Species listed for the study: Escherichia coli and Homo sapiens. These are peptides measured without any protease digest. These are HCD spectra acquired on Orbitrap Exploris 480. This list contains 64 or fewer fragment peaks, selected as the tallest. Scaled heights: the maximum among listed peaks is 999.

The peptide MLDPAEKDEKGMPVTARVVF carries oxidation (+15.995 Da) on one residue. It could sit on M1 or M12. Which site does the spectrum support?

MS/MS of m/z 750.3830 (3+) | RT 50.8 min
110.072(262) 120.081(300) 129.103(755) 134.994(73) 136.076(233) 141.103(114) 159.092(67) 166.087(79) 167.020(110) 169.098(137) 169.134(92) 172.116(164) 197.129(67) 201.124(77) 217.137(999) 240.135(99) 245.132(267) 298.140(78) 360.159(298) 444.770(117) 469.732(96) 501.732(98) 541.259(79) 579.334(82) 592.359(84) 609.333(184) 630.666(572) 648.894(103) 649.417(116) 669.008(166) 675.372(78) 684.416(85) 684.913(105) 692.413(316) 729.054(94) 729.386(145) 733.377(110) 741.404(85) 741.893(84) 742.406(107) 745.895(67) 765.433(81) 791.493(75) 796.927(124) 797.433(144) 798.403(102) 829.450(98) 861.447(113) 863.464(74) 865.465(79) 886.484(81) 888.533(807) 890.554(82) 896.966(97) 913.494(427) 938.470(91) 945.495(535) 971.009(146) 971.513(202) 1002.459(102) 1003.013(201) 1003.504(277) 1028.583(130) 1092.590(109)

M12 is the modified position, so the peptide reads MLDPAEKDEKGM(+15.99)PVTARVVF. The modification must be on M12, not on M1, to fit b(2) at 245.132, b(3) at 360.159 and y(17)^2 at 945.495.

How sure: 0.99
Fragment annotation: 120.081 (imm. F) | 166.087 (y(1)) | 217.137 (a(2)) | 245.132 (b(2)) | 298.140 (int. PAE) | 360.159 (b(3)) | 444.770 (y(8)^2) | 630.666 (y(17)^3) | 669.008 (y(18)^3) | 675.372 (y(12)^2) | 692.413 (y(6)) | 729.054 (p-CH4SO^3) | 729.386 (p-CH4SO^3 M+1) | 796.927 (y(14)^2) | 797.433 (y(14)^2 M+1) | 829.450 (y(15)-CH4SO^2) | 861.447 (y(15)^2) | 888.533 (y(8)) | 896.966 (y(16)^2) | 913.494 (y(17)-CH4SO^2) | 945.495 (y(17)^2) | 971.009 (y(18)-CH4SO^2) | 971.513 (y(18)-CH4SO^2 M+1) | 1003.013 (y(18)^2) | 1092.590 (y(10))